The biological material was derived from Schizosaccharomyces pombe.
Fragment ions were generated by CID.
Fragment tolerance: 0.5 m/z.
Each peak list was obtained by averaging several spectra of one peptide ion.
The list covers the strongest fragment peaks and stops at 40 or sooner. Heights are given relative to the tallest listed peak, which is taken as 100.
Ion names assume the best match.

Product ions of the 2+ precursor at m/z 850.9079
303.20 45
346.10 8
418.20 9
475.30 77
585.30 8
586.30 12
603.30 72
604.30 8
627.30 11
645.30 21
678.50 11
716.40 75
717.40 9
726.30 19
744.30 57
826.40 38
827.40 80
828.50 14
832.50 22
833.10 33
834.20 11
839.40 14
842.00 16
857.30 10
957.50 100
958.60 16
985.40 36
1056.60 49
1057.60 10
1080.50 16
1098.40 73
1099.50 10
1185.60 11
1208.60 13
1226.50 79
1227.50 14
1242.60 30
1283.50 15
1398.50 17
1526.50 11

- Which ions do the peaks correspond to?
  303.20 y2 +QR; 418.20 y3 +D; 475.30 y4 +G; 603.30 y5 +Q; 716.40 y6 +L; 957.50 y8 +IQ; 1056.60 y9 +V; 1185.60 y10 +E; 1242.60 y11 +G; 678.50 y12²⁺ +L; 346.10 b3 +DDD; 645.30 b6 +LGE; 744.30 b7 +V; 857.30 b8 +I; 985.40 b9 +Q; 1098.40 b10 +L; 1226.50 b11 +Q; 1283.50 b12 +G; 1398.50 b13 +D; 585.30 y5-H2O; 586.30 y5-NH3; 827.40 y7-NH3; 627.30 b6-H2O; 726.30 b7-H2O; 839.40 b8-H2O; 1080.50 b10-H2O; 1208.60 b11-H2O; 842.00 p-H2O²⁺; 604.30 y5 M+1; 717.40 y6 M+1; 828.50 y7-NH3 M+1; 958.60 y8 M+1; 1057.60 y9 M+1; 1099.50 b10 M+1; 1227.50 b11 M+1

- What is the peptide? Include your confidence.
    DDDLGEVIQLQGDQR (99%)

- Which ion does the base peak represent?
  At m/z 957.50 the ion is y8, which denotes the last 8 residues (IQLQGDQR), charge 1+.

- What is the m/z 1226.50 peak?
  That's b11 at m/z 1226.50, in other words the first 11 residues (DDDLGEVIQLQ), charge 1+.

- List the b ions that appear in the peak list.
  b3, b6, b7, b8, b9, b10, b11, b12 and b13.